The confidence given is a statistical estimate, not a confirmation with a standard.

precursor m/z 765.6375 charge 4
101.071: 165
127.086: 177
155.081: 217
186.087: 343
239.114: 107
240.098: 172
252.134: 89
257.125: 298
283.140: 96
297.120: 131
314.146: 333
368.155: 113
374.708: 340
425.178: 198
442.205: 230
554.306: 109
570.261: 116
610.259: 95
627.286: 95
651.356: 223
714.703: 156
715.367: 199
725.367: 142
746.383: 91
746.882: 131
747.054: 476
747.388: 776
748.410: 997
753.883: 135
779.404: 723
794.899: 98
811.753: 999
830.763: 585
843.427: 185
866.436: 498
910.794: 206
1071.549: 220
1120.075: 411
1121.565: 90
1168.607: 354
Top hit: GQQQQGPPPPQGKPQGPPQQGGHPPPPQGR
Confidence in the match: 0.90
Chemical formula: C132H203N45O40
Calculated monoisotopic mass: 3058.5234 Da
Bonds covered: 14 of 29
Protein's organism: Homo sapiens
Peak assignments: 554.31: y5; 651.36: y6; 748.41: y7; 374.71: y7^2; 725.37: y14^2; 753.88: y15^2; 866.44: y17^2; 1071.55: y21^2; 714.70: y21^3; 1120.08: y22^2; 747.05: y22^3; 1168.61: y23^2; 779.40: y23^3; 811.75: y24^3; 830.76: y25^3; 186.09: b2; 314.15: b3; 442.21: b4; 570.26: b5; 627.29: b6; 297.12: b3-17; 425.18: b4-17; 610.26: b6-17; 127.09: internal-GP-28; 155.08: internal-GP; 252.13: internal-GPP; 257.13: internal-QQ; 283.14: internal-QGP; 101.07: immonium Q; 747.39: y22^3 isotope

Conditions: Species sampled: Homo sapiens. Fragmentation by HCD.